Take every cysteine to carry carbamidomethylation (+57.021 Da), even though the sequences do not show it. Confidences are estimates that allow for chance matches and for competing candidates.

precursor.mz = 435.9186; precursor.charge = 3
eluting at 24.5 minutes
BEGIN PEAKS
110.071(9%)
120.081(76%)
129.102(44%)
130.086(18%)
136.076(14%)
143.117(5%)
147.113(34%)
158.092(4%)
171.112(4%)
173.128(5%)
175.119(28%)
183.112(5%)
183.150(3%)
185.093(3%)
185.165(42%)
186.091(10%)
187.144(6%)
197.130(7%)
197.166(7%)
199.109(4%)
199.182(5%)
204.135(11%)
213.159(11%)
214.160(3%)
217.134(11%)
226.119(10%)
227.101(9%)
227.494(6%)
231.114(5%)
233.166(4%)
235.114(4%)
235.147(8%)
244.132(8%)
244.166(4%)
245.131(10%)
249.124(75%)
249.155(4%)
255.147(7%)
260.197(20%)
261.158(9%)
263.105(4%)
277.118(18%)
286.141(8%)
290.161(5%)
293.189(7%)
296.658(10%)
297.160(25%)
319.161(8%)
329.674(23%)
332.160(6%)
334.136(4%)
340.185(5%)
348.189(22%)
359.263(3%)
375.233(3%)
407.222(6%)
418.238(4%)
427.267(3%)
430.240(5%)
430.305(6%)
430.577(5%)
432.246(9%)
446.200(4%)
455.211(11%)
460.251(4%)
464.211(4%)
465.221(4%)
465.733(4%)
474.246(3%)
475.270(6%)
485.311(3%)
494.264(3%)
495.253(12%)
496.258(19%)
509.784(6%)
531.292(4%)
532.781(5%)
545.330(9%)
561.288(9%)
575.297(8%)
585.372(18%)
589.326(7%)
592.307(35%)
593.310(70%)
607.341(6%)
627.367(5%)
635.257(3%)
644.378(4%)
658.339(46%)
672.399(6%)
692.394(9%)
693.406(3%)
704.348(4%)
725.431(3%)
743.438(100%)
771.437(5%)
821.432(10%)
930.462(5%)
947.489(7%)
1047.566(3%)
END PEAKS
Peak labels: y1 +K 147.113, y2 +L 260.197, y3 +V 359.263, y4 +A 430.305, y5 +D 545.330, y6 +F 692.394, y7 +E 821.432, y8++ +K 475.270, y9++ +D 532.781, y10++ +I 589.326, b4 485.311, b8 947.489, b8++ 474.246, y1-H2O 129.102, y1-NH3 130.086, b3-NH3 340.185, b8-NH3 930.462, b8-NH3++ 465.733, precursor-NH3+++ 430.240, F immonium 120.081, precursor-NH3+++ isotope 430.577
Ranked matches:
1. KIDKEFDAVLK - 99%
Modifications: none | Monoisotopic mass: 1304.7340 Da | Error: -0.0 ppm | Explained intensity: 24% | Bond coverage: 10 of 10 | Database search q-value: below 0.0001 | Measured neutral mass: 1304.734 Da | Order taken from the database: none

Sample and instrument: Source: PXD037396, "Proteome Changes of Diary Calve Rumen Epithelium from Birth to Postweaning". The sample originates from Bos taurus. Sample details: strain: Holstein; material: rumen epithelium. Digestion was done with trypsin. The mass spectrometer used was Q Exactive HF, with HCD as the fragmentation method.